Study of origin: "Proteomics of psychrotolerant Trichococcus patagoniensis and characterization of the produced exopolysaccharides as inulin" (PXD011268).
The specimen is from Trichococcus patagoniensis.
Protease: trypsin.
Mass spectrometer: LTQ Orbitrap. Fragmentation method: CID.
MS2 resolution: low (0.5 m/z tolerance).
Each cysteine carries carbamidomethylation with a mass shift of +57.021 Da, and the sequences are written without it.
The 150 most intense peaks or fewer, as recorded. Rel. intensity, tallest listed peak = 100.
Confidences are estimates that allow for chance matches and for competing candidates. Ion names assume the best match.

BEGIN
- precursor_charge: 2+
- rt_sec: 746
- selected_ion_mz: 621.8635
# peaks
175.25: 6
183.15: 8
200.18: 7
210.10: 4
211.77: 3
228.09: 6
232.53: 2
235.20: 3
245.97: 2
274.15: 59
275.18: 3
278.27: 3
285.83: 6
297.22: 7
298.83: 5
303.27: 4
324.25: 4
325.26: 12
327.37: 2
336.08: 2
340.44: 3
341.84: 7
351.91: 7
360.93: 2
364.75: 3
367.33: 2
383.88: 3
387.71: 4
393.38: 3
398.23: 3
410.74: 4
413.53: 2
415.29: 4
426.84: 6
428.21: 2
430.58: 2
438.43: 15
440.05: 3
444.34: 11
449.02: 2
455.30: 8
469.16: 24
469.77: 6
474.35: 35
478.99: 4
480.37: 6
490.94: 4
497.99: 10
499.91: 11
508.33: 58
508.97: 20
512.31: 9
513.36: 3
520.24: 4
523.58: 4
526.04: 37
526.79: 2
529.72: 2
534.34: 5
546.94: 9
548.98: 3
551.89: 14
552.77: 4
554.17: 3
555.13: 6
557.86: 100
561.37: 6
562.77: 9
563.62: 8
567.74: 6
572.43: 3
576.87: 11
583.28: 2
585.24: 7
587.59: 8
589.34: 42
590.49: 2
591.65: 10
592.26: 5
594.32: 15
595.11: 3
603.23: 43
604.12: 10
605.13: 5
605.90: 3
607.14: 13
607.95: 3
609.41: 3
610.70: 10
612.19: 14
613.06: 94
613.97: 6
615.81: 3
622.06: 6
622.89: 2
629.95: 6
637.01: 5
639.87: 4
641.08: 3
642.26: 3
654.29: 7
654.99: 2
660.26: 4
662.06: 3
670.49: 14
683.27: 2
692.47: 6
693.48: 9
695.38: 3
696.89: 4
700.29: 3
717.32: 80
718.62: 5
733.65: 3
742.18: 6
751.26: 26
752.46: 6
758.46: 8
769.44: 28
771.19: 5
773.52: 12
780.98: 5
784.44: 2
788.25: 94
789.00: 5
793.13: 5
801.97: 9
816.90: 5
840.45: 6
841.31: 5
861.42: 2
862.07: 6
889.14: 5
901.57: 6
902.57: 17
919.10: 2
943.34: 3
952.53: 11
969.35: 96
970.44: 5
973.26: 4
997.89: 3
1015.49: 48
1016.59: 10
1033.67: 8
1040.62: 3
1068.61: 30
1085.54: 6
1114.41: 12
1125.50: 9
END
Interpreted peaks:
m/z 274.15: y2 +VR
m/z 474.35: y4 +AE
m/z 589.34: y5 +D
m/z 717.32: y6 +K
m/z 788.25: y7 +A
m/z 1015.49: y9 +NI
m/z 1114.41: y10 +V
m/z 557.86: y10^2
m/z 228.09: b2 +KV
m/z 455.30: b4 +NI
m/z 654.29: b6 +AK
m/z 769.44: b7 +D
m/z 840.45: b8 +A
m/z 969.35: b9 +E
m/z 1068.61: b10 +V
m/z 210.10: b2-H2O
m/z 325.26: b3-NH3
m/z 751.26: b7-H2O
m/z 952.53: b9-NH3
m/z 200.18: a2
m/z 508.33: y9^2 or b5-H2O
m/z 613.06: parent-H2O^2
m/z 590.49: y5 13C
m/z 970.44: b9 13C
m/z 1016.59: y9 13C
Candidate sequences:
1) KVNIAKDAEVR	high
Monoisotopic mass: 1241.7092 Da; From protein: Glucose-1-phosphate adenylyltransferase (C8U37_105120, A0A2T5IN24); Location: 320-330; Species: Trichococcus patagoniensis